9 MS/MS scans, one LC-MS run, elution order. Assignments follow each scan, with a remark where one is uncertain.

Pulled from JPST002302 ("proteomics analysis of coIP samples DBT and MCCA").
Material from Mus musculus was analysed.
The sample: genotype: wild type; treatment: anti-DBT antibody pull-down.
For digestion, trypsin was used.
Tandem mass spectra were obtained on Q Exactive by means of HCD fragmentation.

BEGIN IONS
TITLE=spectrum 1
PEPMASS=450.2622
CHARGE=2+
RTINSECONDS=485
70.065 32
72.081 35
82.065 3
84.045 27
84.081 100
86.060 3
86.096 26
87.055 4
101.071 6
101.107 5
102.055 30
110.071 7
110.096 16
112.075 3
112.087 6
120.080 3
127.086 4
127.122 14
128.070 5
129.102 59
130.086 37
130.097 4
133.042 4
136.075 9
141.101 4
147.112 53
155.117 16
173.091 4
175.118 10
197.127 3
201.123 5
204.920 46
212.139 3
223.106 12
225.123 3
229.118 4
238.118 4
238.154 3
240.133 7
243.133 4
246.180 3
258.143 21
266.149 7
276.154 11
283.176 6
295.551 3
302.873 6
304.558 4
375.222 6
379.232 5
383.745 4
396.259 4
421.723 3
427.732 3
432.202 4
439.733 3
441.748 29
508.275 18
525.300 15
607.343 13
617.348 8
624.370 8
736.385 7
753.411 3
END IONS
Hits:
  (+26.02)-KQLEVEK: good, 90%
Taxon: Mus musculus
Assignments:
immonium V 72.081
immonium E-H2O 84.045
immonium K-NH3 84.081
immonium L/I 86.096
immonium Q 101.071
immonium K 101.107
immonium E 102.055
a1 127.122
y1-H2O 129.102
y1-NH3 130.086
y1 147.112
b1 155.117
int(EV-CO) 201.123
int(LE-H2O) 225.123
int(EV) 229.118
int(LE) 243.133
y2-H2O 258.143
b2-NH3 266.149
y2 276.154
b2 283.176
y3 375.222
b3-NH3 379.232
b3 396.259
parent-NH3 2+ 441.748
b4-NH3 508.275
b4 525.300
b5-NH3 607.343
y5 617.348
b5 624.370
b6-NH3 736.385
b6 753.411

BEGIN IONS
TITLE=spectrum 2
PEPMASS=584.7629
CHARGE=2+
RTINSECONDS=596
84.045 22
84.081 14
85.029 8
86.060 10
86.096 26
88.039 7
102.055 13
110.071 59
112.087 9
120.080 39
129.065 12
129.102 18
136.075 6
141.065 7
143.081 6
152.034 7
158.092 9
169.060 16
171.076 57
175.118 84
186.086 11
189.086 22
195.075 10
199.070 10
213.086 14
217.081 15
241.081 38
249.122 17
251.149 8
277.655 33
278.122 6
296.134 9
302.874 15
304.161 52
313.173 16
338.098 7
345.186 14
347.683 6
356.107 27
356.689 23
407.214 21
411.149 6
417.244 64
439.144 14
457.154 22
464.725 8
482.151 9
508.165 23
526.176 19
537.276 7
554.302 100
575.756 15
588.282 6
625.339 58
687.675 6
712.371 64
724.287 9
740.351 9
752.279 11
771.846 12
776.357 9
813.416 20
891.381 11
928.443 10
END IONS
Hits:
  EQ(-17.03)DTSAHLER: fair, 75%
Assignments:
immonium E-H2O 84.045
immonium L/I 86.096
immonium D 88.039
a1 102.055
immonium H 110.071
immonium R-NH3 112.087
y1-NH3 158.092
int(TS-H2O) 171.076
y1 175.118
int(TS) 189.086
int(DT-H2O) 199.070
a2 213.086
int(DT) 217.081
b2 241.081
int(HL) 251.149
int(SAH-H2O) 278.122
int(SAH) 296.134
y2 304.161
y5 2+ 313.173
b3-H2O 338.098
y6-H2O 2+ 347.683
b3 356.107
y6 2+ 356.689
y7 2+ 407.214
y3 417.244
b4-H2O 439.144
b4 457.154
y8 2+ 464.725
b5-H2O 526.176
y4-NH3 537.276
y4 554.302
parent-H2O 2+ 575.756
y5 625.339
y6 712.371
a7 724.287
b7 752.279
y7 813.416
y8 928.443

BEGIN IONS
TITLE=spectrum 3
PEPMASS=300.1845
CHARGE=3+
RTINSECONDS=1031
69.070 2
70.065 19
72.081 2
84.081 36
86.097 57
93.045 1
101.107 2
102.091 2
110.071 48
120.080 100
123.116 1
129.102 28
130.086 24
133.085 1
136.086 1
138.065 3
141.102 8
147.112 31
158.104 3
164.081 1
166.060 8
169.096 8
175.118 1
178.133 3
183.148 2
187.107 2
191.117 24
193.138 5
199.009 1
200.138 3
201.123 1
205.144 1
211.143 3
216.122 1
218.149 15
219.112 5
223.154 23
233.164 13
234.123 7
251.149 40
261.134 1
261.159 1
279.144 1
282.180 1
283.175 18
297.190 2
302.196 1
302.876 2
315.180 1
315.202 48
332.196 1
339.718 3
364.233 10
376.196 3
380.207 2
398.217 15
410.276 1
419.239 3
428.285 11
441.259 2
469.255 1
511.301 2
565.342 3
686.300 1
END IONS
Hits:
  AFLHIPAK selected as M+2: firm, 99%
Taxon: Mus musculus
Assignments:
immonium P 70.065
immonium K-NH3 84.081
immonium L/I 86.097
immonium K 101.107
immonium H 110.071
immonium F 120.080
y1-H2O 129.102
y1-NH3 130.086
int(PA-CO) 141.102
y1 147.112
y3 2+ 158.104
int(PA) 169.096
int(IP-CO) 183.148
a2 191.117
y2-H2O 200.138
y2-NH3 201.123
int(IP) 211.143
y2 218.149
b2 219.112
int(LH-CO) 223.154
int(FL-CO) 233.164
int(LH) 251.149
int(FL) 261.159
int(IPA) 282.180
y5 2+ 283.175
y3-H2O 297.190
y3 315.202
b3 332.196
y6 2+ 339.718
int(LHI) 364.233
int(FLH) 398.217
y4-H2O 410.276
int(HIPA) 419.239
y4 428.285
a4 441.259
b4 469.255
int(FLHI) 511.301
y5 565.342

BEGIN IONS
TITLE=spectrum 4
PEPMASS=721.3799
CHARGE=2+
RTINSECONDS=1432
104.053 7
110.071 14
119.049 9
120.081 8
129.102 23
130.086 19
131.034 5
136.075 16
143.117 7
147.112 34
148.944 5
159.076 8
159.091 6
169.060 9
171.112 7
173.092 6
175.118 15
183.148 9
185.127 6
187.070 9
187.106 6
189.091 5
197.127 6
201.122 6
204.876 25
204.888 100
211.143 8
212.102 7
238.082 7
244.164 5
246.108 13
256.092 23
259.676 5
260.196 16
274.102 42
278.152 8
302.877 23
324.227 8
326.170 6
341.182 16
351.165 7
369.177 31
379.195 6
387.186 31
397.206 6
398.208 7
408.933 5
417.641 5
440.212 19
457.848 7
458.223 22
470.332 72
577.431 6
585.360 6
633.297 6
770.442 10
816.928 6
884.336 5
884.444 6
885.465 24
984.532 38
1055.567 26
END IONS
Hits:
  (+42.01)-SGSLAVDNADPILK: good, 85%
Taxon: Mus musculus
Assignments:
y1-H2O 129.102
y1-NH3 130.086
int(AV-CO) 143.117
y1 147.112
a2 159.076
b2-H2O 169.060
int(AV) 171.112
int(PI-CO) 183.148
int(LA) 185.127
b2 187.070
int(SL) 201.122
int(PI) 211.143
a3 246.108
b3-H2O 256.092
y2 260.196
b3 274.102
int(PIL) 324.227
int(DPI) 326.170
b4-H2O 369.177
b4 387.186
int(ADPI) 397.206
b5-H2O 440.212
b5 458.223
y4 470.332
y5 585.360
y7 770.442
y8 885.465
y9 984.532
y10 1055.567

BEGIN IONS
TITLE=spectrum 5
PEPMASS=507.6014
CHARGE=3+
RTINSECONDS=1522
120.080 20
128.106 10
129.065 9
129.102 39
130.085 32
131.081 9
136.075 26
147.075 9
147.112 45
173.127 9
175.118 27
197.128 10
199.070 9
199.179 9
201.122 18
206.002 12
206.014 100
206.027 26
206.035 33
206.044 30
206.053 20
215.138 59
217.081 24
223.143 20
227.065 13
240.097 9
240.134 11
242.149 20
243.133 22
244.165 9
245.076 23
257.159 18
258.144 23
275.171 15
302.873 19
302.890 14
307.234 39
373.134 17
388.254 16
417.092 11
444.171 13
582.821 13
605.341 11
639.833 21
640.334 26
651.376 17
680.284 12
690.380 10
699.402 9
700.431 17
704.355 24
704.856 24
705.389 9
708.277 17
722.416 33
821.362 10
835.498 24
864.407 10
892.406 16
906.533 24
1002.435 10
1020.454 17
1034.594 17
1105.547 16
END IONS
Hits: unidentified

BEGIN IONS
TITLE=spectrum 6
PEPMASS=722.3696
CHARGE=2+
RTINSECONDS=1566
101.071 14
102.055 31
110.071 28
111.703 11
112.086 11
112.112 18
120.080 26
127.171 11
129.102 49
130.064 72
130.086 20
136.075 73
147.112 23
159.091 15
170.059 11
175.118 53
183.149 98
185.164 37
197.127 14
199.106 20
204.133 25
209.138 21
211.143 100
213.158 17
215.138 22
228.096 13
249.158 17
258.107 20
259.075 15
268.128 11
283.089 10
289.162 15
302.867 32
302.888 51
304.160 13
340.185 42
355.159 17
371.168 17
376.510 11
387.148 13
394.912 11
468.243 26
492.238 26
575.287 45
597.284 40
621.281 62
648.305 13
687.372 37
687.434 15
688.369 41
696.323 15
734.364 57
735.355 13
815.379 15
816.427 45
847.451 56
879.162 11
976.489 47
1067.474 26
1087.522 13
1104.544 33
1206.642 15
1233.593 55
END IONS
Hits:
  (+26.02)-LAEQELIETSER: good, 90%
Assignments:
immonium Q 101.071
immonium E 102.055
immonium R-NH3 112.086
a1 112.112
y1 175.118
a2 183.149
b2 211.143
int(EQ) 258.107
y2 304.160
b3 340.185
int(EQE) 387.148
b4 468.243
y4 492.238
b5 597.284
y5 621.281
y6 734.364
y7 847.451
y8 976.489
y9-NH3 1087.522
y9 1104.544
y10 1233.593

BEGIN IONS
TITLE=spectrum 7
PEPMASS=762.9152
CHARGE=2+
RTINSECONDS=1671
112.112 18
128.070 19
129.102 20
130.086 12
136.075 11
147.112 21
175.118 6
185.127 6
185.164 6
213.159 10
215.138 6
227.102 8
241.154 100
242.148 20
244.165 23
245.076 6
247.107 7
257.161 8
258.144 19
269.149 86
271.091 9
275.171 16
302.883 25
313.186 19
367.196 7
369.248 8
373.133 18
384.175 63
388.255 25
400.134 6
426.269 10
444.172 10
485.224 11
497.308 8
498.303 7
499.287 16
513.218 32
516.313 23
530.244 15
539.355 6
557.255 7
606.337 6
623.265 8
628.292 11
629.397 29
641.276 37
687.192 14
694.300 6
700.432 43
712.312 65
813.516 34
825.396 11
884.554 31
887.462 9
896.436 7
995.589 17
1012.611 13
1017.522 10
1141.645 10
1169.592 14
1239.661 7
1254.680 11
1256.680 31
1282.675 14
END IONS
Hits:
  (+26.02)-IEDEQALALQLQK: good, 90%
Taxon: Mus musculus
Assignments:
a1 112.112
y1-H2O 129.102
y1-NH3 130.086
y1 147.112
int(AL) 185.127
a2 241.154
int(LQ) 242.148
int(ED) 245.076
y2-H2O 257.161
y2-NH3 258.144
b2 269.149
y2 275.171
int(QAL) 313.186
int(ALAL) 369.248
int(DEQ) 373.133
b3 384.175
y3 388.255
int(LALQ) 426.269
int(DEQA) 444.172
a4 485.224
y4-H2O 498.303
y4-NH3 499.287
b4 513.218
y4 516.313
b5-H2O 623.265
y5 629.397
b5 641.276
b6-H2O 694.300
y6 700.432
b6 712.312
y7 813.516
b7 825.396
y8 884.554
b8 896.436
y9-NH3 995.589
y9 1012.611
y10 1141.645
y11-NH3 1239.661
y11 1256.680

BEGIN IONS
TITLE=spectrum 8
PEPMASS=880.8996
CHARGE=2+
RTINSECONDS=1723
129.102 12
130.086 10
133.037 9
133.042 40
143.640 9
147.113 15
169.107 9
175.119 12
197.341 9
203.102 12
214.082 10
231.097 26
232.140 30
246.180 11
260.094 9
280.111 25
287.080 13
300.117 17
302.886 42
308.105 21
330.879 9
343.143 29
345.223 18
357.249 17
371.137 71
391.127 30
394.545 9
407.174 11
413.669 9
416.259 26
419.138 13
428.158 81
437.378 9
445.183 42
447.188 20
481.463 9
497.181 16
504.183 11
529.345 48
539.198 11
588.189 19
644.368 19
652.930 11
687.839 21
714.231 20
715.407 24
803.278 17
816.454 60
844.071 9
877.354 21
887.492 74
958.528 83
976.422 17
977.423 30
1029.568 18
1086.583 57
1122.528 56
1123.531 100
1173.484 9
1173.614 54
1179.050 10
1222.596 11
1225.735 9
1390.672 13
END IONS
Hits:
  C(+39.99)GGLGC(+57.02)SGAAATADLALGR: fair, 70%
Assignments:
immonium C(cam) 133.042
y1 175.119
y2 232.140
a4 343.143
y3 345.223
b4 371.137
y4 416.259
b5 428.158
y5 529.345
b6 588.189
y6 644.368
b8-H2O 714.231
y7 715.407
b9 803.278
y8 816.454
y9 887.492
y10 958.528
y11 1029.568
y12 1086.583
y13 1173.614
y15 1390.672

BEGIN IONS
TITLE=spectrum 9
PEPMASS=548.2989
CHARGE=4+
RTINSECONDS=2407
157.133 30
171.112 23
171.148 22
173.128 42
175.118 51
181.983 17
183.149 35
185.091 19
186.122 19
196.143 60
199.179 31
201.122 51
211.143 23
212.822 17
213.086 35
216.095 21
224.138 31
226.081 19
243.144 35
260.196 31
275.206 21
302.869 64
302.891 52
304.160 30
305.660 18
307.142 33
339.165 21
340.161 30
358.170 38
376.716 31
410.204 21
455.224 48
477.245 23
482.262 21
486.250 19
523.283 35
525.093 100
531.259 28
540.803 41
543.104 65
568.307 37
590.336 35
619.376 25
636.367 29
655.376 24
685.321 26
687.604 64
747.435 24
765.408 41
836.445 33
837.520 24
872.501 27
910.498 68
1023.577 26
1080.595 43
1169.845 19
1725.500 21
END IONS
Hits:
  NKDPLNETVVGLYQK(+57.02)SSLK: fair, 70%
Assignments:
b2 243.144
y2 260.196
b3-H2O 340.161
b3 358.170
b4 455.224
int(YQK(+57.02)) 477.245
y9 2+ 540.803
b5 568.307
y10 2+ 590.336
y5 619.376
y6 747.435
y7 910.498
y8 1023.577
y9 1080.595